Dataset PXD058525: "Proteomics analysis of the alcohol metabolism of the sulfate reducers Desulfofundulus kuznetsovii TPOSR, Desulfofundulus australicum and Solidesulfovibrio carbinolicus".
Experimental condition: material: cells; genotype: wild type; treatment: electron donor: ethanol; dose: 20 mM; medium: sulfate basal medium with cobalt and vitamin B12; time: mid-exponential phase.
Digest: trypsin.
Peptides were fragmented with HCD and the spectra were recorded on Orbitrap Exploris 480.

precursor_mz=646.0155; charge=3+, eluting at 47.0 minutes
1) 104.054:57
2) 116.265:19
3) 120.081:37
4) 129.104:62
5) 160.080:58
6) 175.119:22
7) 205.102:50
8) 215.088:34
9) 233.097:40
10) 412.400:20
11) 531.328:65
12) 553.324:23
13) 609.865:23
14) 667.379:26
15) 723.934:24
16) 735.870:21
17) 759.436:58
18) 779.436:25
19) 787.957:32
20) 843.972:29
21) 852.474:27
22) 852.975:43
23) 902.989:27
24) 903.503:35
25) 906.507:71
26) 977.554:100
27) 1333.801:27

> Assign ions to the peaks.
977.554 = y9, 906.507 = y8, 531.328 = y5, 759.436 = y7, 104.054 = M immonium, 205.102 = a2, 852.975 = y15^2+ 13C, 233.097 = b2, 120.081 = F immonium, 215.088 = b2-H2O, 787.957 = y14^2+, 843.972 = y15-NH3^2+, 852.474 = y15^2+, 902.989 = y16^2+, 667.379 = y12^2+, 779.436 = y14-NH3^2+, 723.934 = y13^2+, 609.865 = y11^2+, 553.324 = y10^2+, 175.119 = y1

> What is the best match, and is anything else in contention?
MTEQLDLKAFLDALATR
Estimated probability: 99%
Could also be: none found